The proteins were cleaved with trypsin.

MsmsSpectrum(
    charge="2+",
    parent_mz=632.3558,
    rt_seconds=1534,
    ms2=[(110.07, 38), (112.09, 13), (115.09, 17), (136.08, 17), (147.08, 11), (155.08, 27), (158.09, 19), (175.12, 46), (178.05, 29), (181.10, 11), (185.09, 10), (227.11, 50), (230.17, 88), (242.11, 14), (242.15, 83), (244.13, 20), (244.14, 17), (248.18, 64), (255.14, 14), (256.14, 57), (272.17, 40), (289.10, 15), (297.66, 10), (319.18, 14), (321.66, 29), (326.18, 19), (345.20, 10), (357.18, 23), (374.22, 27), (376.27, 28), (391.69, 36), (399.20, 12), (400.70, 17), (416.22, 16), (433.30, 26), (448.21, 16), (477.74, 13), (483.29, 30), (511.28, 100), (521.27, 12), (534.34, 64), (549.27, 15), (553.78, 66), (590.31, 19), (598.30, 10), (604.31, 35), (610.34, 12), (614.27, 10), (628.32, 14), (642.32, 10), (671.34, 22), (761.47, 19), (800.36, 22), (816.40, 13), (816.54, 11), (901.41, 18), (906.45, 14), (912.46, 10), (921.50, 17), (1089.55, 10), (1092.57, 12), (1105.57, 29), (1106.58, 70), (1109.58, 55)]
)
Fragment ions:
376.27 y1
433.30 y2
534.34 y3
761.47 y5
921.50 y6
244.14 b2
227.11 b2-NH3
326.18 b3-NH3
614.27 b5-NH3
112.09 imm R-NH3
230.17 intact tag
Match: SRVC(cam)QVTGK(tmt) (confidence 85%)
PTMs: carbamidomethylation on C4 and a TMT 6/10/11-plex tag on K9
Monoisotopic mass: 1262.6968 Da
Mass error: +0.2 ppm
Share of listed intensity explained: 20%
Bonds covered: 6 of 8
Measured neutral mass: 1262.697 Da
Stretches of unproven order: S1-R2, Q5-V6